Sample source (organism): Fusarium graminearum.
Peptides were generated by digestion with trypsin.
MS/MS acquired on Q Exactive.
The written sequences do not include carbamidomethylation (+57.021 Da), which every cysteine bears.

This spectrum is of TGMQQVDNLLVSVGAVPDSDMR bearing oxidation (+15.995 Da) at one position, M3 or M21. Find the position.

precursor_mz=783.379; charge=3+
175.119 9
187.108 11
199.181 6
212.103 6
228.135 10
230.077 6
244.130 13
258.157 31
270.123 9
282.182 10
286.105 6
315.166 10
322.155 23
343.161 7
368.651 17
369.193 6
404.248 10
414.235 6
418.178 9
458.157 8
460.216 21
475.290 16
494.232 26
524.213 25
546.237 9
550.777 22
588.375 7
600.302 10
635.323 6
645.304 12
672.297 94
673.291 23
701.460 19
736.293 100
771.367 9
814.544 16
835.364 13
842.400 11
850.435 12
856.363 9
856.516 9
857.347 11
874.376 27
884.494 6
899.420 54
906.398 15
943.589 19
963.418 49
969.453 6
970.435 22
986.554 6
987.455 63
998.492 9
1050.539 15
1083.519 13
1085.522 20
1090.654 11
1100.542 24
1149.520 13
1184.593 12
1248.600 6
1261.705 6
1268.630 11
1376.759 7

The site is M21, that is, TGMQQVDNLLVSVGAVPDSDM[Oxidation]R. Judged by y6 at 736.293, y9 at 963.418 and b9 at 987.455, the fit is to M21 and not to M3.

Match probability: 99%
Fragment matches: 175.119 y1, 322.155 y2, 524.213 y4, 736.293 y6, 368.651 y6²⁺, 835.364 y7, 906.398 y8, 963.418 y9, 1149.520 y11, 1248.600 y12, 418.178 b4, 546.237 b5, 645.304 b6, 874.376 b8, 987.455 b9, 1100.542 b10, 258.157 y2-CH4SO, 460.216 y4-CH4SO, 672.297 y6-CH4SO, 771.367 y7-CH4SO, 842.400 y8-CH4SO, 899.420 y9-CH4SO, 998.492 y10-CH4SO, 1085.522 y11-CH4SO, 1184.593 y12-CH4SO, 856.363 b8-H2O, 857.347 b8-NH3, 969.453 b9-H2O, 970.435 b9-NH3, 1083.519 b10-NH3, 1268.630 b12-H2O, 187.108 int(VS), 228.135 int(QV), 230.077 int(DN), 244.130 int(SVG), 315.166 int(SVGA), 343.161 int(QVD)